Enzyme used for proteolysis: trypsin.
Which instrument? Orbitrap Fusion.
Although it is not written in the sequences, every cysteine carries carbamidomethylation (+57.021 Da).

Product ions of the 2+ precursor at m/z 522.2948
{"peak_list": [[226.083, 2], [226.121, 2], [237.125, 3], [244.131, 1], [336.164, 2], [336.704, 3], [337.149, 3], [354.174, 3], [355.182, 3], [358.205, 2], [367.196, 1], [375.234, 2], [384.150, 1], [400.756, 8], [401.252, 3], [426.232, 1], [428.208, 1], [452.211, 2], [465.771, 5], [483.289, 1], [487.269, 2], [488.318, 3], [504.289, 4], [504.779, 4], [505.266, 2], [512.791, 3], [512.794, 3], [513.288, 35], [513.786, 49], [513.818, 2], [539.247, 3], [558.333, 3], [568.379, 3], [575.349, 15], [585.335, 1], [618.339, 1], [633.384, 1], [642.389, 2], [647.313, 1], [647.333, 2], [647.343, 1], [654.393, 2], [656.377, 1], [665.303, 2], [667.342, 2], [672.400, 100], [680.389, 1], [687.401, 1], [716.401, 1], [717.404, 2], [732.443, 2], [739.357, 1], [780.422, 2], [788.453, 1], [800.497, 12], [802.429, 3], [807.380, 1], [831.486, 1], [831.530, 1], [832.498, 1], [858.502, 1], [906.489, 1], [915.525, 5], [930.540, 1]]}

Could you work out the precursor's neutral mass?
1042.575 Da, which is the difference m/z − 1.00728 multiplied by 2.

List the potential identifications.
QDKPSLSLR
Match confidence: 99%

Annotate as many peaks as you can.
b2-H2O (226.083), b4-H2O²⁺ (226.121), y6²⁺ (336.704), b3-H2O (354.174), y3-NH3 (358.205), y3 (375.234), y7²⁺ (400.756), b8-H2O²⁺ (426.232), b4-NH3 (452.211), y4 (488.318), parent-H2O²⁺ (513.288), parent-NH3²⁺ (513.786), b5-NH3 (539.247), y5 (575.349), y6-H2O (654.393), y6 (672.400), b7-NH3 (739.357), y7 (800.497), y8 (915.525)

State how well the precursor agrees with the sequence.
Theoretical m/z = 522.2958, thus error = -2.0 ppm.

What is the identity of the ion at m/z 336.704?
Peak m/z 336.704 -> y6²⁺: the last 6 residues (PSLSLR), charge 2+.

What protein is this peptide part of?
Iron complex outermembrane recepter protein (SAMN02927916_2387, A0ABY0LU57, Flavobacterium anhuiense), residues 122 to 130 (not unique: other genes encoding it, 2).